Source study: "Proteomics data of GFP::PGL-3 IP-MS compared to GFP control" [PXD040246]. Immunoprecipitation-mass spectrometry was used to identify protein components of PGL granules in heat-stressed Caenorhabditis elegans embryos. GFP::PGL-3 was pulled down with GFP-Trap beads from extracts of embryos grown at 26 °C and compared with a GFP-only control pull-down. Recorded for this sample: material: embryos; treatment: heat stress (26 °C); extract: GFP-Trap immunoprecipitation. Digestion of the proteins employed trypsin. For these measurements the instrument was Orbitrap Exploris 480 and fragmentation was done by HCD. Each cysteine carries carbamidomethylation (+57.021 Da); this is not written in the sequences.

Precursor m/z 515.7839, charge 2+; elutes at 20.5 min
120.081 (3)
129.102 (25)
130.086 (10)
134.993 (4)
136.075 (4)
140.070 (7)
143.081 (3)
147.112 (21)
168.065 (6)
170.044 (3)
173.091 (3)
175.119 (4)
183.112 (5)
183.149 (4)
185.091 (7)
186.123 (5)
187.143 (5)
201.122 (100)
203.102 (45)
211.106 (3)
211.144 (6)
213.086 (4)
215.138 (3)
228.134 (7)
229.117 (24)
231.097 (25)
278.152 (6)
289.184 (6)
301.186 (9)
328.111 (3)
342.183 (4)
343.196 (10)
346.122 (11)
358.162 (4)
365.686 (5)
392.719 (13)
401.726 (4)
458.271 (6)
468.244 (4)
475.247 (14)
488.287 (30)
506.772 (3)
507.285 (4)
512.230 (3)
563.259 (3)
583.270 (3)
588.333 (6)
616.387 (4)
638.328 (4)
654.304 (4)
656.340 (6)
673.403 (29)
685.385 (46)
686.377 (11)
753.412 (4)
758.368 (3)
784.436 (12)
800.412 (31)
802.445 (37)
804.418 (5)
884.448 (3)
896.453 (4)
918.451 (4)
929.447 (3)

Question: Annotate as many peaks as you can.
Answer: 147.112 -> y1 | 278.152 -> y2 | 488.287 -> y4 | 616.387 -> y5 | 673.403 -> y6 | 802.445 -> y7 | 401.726 -> y7^2+ | 458.271 -> y8^2+ | 229.117 -> b2 | 358.162 -> b3 | 753.412 -> b7 | 884.448 -> b8 | 129.102 -> y1-H2O | 130.086 -> y1-NH3 | 784.436 -> y7-H2O | 392.719 -> y7-H2O^2+ | 211.106 -> b2-H2O | 201.122 -> a2 | 506.772 -> precursor-H2O^2+ | 183.149 -> internal PL-CO | 186.123 -> internal GK | 211.144 -> internal PL | 342.183 -> internal PLM

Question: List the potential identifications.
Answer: DLEGKPLMK
ID confidence: confident, 99%

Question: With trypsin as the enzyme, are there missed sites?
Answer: Missed cleavages: none.

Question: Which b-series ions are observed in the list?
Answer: b2, b3, b7 and b8.

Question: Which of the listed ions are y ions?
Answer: y1, y2, y4, y5, y6, y7 and y8.